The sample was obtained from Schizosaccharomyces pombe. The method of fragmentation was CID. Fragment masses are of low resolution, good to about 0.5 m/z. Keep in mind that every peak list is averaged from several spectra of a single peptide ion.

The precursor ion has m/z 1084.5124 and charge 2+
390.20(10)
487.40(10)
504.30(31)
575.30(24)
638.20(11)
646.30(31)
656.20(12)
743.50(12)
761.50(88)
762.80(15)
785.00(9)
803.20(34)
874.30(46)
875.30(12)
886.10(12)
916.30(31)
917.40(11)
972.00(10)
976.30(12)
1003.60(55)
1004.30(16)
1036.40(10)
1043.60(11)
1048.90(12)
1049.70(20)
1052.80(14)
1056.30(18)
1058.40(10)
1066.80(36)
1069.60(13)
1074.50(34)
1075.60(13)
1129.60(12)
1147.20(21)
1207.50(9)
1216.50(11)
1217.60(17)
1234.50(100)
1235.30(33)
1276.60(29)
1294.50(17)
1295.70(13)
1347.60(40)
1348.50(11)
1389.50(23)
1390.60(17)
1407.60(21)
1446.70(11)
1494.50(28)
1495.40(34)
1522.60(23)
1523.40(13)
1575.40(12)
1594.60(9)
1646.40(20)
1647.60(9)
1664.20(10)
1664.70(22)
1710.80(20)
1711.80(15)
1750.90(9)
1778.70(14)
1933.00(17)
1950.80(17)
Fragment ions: {"390.20": "y4", "504.30": "y5 +N", "575.30": "y6 +A", "646.30": "y7 +A", "761.50": "y8 +D", "874.30": "y9 +I", "1003.60": "y10 +E", "1074.50": "y11 +A", "1234.50": "y12 +C(cam)", "1347.60": "y13 +L", "1710.80": "y16 +SEF", "1294.50": "b12", "1407.60": "b13 +I", "1522.60": "b14 +D", "1664.70": "b16 +AA", "1778.70": "b17 +N", "1950.80": "b19 +TA", "1216.50": "y12-H2O", "1217.60": "y12-NH3", "656.20": "b7-H2O", "916.30": "b9-H2O", "1276.60": "b12-H2O", "1389.50": "b13-H2O", "803.20": "b8-H2O or y15-H2O²⁺", "875.30": "y9 13C", "917.40": "b9-H2O 13C", "1235.30": "y12 13C", "1295.70": "b12 13C", "1348.50": "y13 13C", "1390.60": "b13-H2O 13C", "1523.40": "b14 13C", "1711.80": "y16 13C"}
Possible peptides:
- SIDAASEFLC(cam)AEIDAANTAAK (confidence 99%)
Mods: carbamidomethylation on C10 | Chemical formula: C91H146N24O35S | Calculated monoisotopic mass: 2167.0103 Da | Share of listed intensity explained: 65% | Bond coverage: 12 of 20 | Protein: D-serine dehydratase (SPAC1039.06, Q9US35) | Residues: 215-235 | Protein's organism: Schizosaccharomyces pombe | Residues the ladder does not order: S1-A5, S6-F8, T18-A19, A20-K21